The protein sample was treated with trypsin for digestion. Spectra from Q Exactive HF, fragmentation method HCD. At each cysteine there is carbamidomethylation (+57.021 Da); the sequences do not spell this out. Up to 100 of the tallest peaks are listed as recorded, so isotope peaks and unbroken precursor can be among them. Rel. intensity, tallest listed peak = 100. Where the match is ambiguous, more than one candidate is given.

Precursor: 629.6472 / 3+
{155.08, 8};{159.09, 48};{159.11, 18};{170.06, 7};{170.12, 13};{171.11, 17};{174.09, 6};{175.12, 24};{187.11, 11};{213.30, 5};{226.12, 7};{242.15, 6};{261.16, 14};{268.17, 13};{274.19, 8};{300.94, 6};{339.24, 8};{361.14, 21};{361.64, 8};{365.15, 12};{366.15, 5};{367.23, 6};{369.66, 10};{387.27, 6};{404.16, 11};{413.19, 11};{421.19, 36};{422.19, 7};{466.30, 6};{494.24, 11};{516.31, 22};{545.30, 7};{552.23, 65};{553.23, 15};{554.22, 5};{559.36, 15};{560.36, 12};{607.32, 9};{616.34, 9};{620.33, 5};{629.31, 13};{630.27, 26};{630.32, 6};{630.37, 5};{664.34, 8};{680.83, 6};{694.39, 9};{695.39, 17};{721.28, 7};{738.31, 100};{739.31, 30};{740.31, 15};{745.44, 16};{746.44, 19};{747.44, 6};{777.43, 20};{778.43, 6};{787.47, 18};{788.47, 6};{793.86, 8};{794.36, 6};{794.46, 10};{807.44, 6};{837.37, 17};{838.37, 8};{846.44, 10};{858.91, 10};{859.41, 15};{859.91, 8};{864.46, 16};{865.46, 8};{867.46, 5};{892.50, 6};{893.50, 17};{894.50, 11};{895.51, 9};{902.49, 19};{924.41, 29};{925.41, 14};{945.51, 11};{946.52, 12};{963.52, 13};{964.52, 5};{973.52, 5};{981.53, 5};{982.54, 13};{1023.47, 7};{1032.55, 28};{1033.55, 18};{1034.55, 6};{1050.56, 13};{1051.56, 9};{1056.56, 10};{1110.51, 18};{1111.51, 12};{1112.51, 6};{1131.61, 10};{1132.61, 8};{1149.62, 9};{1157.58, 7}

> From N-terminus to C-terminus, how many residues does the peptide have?
The peptide is 16 residues long.

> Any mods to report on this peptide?
Negative.

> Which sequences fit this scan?
  GLIQDHISVSVWMCNK, 99%

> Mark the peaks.
y(5) (738.31), y(4) (552.23), imm W (159.09), y(3) (421.19), y(5) isotope (739.31), y(7) (924.41), b(10)-H2O (1032.55), y(5)-NH3^2+ (361.14), b(7) (777.43), y(9) (1110.51), b(10)-H2O isotope (1033.55), internal SV-CO (159.11), y(6) (837.37), b(2) (171.11), b(8) (864.46), y(14)^2+ isotope (859.41), y(4) isotope (553.23), y(5) 2nd isotope (740.31), y(2) (261.16), y(7) isotope (925.41), b(10) (1050.56), b(9) (963.52), y(9) isotope (1111.51), b(9)-H2O isotope (946.52), b(9)-H2O (945.51), internal SV (187.11), y(3)-NH3 (404.16), internal IQDH (494.24), y(5)^2+ (369.66), y(14)^2+ (858.91), b(11)-H2O (1131.61), b(8)-H2O (846.44), b(11) (1149.62), b(10) isotope (1051.56), y(6) isotope (838.37), b(11)-H2O isotope (1132.61), b(8) isotope (865.46), y(13)-NH3^2+ (793.86), y(5)-NH3^2+ isotope (361.64), b(6) (664.34), y(14)^2+ 2nd isotope (859.91), y(8) (1023.47), y(5)-NH3 (721.28), y(3) isotope (422.19), b(10)-H2O 2nd isotope (1034.55), y(11)^2+ (680.83), b(7) isotope (778.43), y(13)-NH3^2+ isotope (794.36), y(9) 2nd isotope (1112.51), internal IQ (242.15), b(9) isotope (964.52)